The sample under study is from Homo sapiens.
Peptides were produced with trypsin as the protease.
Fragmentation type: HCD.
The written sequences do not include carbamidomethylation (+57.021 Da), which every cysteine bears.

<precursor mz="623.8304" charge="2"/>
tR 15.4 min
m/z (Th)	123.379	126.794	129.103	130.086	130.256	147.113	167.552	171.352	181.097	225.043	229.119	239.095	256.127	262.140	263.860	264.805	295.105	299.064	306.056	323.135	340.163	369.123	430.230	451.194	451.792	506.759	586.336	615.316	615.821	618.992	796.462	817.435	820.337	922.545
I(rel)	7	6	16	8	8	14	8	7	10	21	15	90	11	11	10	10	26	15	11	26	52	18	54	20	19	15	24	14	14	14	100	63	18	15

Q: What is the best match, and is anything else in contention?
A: [Gln->pyro-Glu]-QPNQPLRPADK (confidence 0.99)

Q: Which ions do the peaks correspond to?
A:
147.11,y1
262.14,y2
430.23,y4
586.34,y5
796.46,y7
323.14,b3
451.19,b4
817.44,b7
129.10,y1-18
130.09,y1-17
181.10,a2
615.32,p-17^2
340.16,int PNQ
615.82,p-17^2 iso1